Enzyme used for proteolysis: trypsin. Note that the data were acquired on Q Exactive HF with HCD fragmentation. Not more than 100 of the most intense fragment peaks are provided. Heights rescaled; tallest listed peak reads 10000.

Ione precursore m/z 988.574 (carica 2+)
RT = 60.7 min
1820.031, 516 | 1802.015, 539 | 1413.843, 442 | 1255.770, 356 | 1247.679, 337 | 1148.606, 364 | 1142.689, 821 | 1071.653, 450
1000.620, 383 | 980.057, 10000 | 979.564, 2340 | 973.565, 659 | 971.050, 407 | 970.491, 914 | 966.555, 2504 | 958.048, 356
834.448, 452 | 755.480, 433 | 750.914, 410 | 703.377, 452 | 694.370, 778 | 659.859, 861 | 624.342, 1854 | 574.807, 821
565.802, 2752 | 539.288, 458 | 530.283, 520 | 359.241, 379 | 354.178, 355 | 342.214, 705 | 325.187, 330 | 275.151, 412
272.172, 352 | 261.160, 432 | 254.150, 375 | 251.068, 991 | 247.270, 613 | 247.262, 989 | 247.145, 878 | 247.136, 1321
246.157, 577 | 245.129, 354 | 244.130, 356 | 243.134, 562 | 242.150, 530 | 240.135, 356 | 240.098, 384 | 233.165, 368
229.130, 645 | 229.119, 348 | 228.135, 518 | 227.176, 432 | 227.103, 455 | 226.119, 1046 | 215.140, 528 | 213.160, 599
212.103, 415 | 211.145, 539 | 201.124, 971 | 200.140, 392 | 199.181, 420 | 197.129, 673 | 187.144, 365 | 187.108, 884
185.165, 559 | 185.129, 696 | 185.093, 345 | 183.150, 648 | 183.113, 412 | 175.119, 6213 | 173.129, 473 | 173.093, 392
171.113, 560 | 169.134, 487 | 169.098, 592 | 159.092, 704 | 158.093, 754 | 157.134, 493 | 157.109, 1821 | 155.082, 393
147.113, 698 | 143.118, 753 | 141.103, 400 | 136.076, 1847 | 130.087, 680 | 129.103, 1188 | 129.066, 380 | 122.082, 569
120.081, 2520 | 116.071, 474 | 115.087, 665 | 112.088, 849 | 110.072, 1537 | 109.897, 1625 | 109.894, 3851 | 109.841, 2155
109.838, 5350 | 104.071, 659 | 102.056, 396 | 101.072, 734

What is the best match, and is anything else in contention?
1. RYATASAIAATAVASLVLAR (secure)

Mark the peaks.
980.057 prec-NH3 2+ | 175.119 y1 | 565.802 b12-H2O 2+ | 979.564 prec-H2O 2+ | 624.342 b13 2+ | 136.076 imm. Y | 157.109 y1-H2O | 226.119 internal ATA-H2O | 659.859 b14 2+ | 112.088 imm. R-NH3 | 574.807 b12 2+ | 1142.689 y12 | 694.370 b15-H2O 2+ | 158.093 y1-NH3 | 342.214 y3-NH3 | 229.130 y2-NH3 | 246.157 y2 | 1802.015 b19 | 242.150 internal AVA | 530.283 b11-H2O 2+ | 1820.031 y19 | 539.288 b11 2+ | 703.377 b15 2+ | 834.448 b8 | 1071.653 y11 | 1413.843 y15 | 750.914 b16-H2O 2+ | 1000.620 y10 | 359.241 y3 | 1148.606 b12 | 244.130 internal ATA | 1255.770 y13 | 1247.679 b13

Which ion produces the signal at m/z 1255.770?
m/z: 1255.770 | Ion: y13 | Description: the last 13 residues (IAATAVASLVLAR), charge 1+